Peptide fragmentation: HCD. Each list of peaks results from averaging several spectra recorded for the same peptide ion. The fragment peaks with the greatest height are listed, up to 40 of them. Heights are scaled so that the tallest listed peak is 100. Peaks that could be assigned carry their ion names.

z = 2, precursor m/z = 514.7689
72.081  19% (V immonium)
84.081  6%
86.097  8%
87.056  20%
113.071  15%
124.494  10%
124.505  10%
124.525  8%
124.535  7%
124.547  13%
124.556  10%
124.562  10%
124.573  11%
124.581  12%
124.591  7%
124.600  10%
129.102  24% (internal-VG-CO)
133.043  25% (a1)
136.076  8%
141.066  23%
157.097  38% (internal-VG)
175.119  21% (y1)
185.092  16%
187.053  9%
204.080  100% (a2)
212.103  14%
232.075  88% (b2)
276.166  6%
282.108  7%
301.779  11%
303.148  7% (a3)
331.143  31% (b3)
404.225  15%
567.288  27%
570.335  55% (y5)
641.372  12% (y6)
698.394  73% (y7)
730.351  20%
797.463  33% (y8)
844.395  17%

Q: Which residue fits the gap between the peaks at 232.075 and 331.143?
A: Gap 99.068: valine (V), residue mass 99.068.

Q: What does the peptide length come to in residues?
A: Peptide length = 10 residues.

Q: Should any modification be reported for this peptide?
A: Yes - carbamidomethylation on C1.

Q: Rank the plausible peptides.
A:
1. C[Carbamidomethyl]AVGAPAQVR (almost certain)

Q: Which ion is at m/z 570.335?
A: m/z 570.335 is assigned as y5, that is, the last 5 residues (PAQVR), charge 1+.

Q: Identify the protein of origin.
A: Toxin-antitoxin biofilm protein TabA (tabA, P0AF96), residues 132 to 141.

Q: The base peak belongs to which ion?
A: Assignment for m/z 204.080: a2, i.e. the first 2 residues (CA), charge 1+, minus CO.